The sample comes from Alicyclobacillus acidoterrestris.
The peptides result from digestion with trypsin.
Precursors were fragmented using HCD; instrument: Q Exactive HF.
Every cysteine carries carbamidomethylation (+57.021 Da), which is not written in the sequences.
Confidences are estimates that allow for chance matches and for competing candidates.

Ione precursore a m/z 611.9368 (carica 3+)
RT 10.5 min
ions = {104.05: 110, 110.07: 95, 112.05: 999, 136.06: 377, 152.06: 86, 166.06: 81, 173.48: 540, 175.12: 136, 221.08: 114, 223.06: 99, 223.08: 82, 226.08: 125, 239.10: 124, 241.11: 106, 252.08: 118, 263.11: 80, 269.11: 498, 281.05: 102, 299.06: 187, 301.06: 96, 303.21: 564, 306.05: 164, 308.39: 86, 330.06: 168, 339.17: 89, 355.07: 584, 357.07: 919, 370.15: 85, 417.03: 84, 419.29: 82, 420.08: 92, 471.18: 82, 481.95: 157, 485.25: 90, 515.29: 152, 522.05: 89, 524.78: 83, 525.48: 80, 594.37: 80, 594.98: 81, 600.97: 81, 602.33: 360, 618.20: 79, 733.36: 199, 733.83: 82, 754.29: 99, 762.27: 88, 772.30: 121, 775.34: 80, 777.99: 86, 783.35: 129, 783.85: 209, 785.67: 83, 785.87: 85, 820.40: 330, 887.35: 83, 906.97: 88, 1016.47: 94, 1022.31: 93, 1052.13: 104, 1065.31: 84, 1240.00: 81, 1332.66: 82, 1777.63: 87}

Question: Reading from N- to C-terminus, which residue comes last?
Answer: Arginine, i.e. R.

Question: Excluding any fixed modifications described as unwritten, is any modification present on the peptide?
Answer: No, nothing to report.

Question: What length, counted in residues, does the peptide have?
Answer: 17 residues long.

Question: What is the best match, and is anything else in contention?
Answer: MHTNSGSGNQSMSPDKR, very strong

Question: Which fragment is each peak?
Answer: 175.12 y1; 303.21 y2; 515.29 y4; 602.33 y5; 733.36 y6; 820.40 y7; 783.35 y15++; 269.11 b2; 370.15 b3; 772.30 b8; 754.29 b8-H2O; 241.11 a2; 104.05 M immonium; 110.07 H immonium; 783.85 y15++ 13C

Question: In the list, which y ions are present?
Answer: y1, y2, y4, y5, y6, y7 and y15.